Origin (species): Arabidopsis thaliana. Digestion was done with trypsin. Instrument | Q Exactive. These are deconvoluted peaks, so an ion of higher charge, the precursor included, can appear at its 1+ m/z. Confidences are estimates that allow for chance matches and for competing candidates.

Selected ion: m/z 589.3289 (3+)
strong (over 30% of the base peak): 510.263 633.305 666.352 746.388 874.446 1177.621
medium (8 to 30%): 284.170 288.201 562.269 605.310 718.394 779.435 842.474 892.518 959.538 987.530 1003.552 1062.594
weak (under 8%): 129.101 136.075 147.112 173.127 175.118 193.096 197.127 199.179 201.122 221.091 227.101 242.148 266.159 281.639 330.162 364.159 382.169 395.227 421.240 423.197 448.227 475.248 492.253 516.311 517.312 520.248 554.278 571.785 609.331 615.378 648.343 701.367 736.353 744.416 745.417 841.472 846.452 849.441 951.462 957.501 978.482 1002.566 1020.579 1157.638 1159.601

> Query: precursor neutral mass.
1764.965 Da, obtained as 3 × (m/z − 1.00728).

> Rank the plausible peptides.
RAGYNAIQLIGVPEHK [firm]

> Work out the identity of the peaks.
633.305: b6
510.263: y4
874.446: b8
666.352: y6
746.388: b7
987.530: b9
779.435: y7
562.269: b5
892.518: y8
605.310: a6
284.170: y2
718.394: a7
1003.552: y9-17
959.538: a9
1020.579: y9
193.096: internal GY-28
492.253: y4-18
136.075: imm Y
846.452: a8
364.159: internal PEH
1002.566: y9-18
1157.638: b11
266.159: y2-18
242.148: internal IQ
609.331: y5
227.101: internal PE
221.091: internal GY
147.112: y1
129.101: y1-18
448.227: b4
281.639: b5^2
197.127: internal VP
648.343: y6-18

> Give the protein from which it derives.
1,4-alpha-glucan-branching enzyme 3, chloroplastic/amyloplastic (SBE3, D2WL32), residues 430 to 445; the same sequence is also encoded elsewhere (other genes: 2).

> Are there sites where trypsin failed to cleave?
1, C-terminal to R1.

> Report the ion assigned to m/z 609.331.
At m/z 609.331: y5, corresponding to the last 5 residues (VPEHK), charge 1+.

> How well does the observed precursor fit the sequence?
Error in ppm: +0.8 (calculated m/z 589.3284).